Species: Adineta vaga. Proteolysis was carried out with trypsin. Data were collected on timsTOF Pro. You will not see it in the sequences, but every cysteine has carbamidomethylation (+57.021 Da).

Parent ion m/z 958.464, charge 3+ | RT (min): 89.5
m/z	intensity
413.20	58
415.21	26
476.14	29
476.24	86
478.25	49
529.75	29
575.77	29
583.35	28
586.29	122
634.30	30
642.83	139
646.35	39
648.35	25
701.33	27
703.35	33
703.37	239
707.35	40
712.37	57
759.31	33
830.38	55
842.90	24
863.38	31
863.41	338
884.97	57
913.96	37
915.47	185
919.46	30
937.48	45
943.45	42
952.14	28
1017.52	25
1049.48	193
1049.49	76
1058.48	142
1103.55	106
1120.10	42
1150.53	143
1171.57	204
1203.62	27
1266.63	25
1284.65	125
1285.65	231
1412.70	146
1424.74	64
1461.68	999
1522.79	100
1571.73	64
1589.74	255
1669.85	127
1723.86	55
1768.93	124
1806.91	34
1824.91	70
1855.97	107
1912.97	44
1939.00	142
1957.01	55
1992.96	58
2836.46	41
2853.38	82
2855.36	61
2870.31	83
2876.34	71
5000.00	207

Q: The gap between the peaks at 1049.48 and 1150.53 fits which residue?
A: The residue mass of threonine (T) is 101.05, which matches the gap of 101.05.

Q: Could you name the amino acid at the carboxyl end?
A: R (arginine).

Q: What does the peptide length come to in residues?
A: Its length is 25 residues.

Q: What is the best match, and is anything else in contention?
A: LLLDQECADLLQPDVTWCGGITEAR
Match confidence: 0.99

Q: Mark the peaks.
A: 1461.68 y13 | 863.41 y8 | 1589.74 y14 | 703.37 y7 | 1171.57 b10 | 1049.48 y9 | 1412.70 b12 | 1150.53 y10 | 1058.48 b9 | 1284.65 b11 | 476.24 y4 | 1824.91 b16 | 1571.73 y14-18 | 413.20 int. PDVT | 1992.96 b17-18 | 1723.86 b15 | 943.45 b8 | 646.35 y6 | 1806.91 b16-18 | 759.31 int. PDVTWC | 575.77 y10^2 | 583.35 b5 | 1266.63 b11-18 | 842.90 y15-18^2

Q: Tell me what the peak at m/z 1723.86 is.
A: It is b15 at m/z 1723.86: the first 15 residues (LLLDQECADLLQPDV), charge 1+.

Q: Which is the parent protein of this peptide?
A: Mandelate racemase/muconate lactonizing enzyme C-terminal domain-containing protein (EDS130_LOCUS7138, A0A813W2Y5, Adineta ricciae), residues 304 to 328 (shared; other genes: 1).